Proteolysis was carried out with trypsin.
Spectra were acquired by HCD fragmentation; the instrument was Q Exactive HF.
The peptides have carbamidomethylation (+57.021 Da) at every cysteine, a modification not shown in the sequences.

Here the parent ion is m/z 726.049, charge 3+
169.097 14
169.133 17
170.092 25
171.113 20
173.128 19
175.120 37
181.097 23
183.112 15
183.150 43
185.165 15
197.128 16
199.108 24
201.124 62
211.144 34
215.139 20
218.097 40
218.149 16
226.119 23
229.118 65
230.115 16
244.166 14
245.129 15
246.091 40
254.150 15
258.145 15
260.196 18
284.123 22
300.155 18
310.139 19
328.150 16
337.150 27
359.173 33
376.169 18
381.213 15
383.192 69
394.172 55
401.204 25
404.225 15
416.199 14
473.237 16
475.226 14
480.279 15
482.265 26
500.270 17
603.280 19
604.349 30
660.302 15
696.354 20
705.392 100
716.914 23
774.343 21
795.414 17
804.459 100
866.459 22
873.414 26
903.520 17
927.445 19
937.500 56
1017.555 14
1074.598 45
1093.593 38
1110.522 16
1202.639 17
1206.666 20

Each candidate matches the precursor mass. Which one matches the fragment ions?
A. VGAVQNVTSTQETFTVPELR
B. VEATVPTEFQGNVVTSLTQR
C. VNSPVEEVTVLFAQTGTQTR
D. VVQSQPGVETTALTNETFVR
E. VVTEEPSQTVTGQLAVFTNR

Candidate B.

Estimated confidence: 99%
What each peak is:
| m/z | ion |
|---|---|
| 175.120 | y1 |
| 201.124 | a2 |
| 229.118 | b2 |
| 300.155 | b3 |
| 310.139 | internal PTE-H2O |
| 328.150 | internal PTE |
| 383.192 | b4-H2O |
| 401.204 | b4 |
| 404.225 | y3 |
| 482.265 | b5-H2O |
| 500.270 | b5 |
| 603.280 | internal PTEFQ |
| 604.349 | y5 |
| 660.302 | internal PTEFQG |
| 705.392 | y6 |
| 804.459 | y7 |
| 903.520 | y8 |
| 1017.555 | y9 |
| 1074.598 | y10 |
| 1202.639 | y11 |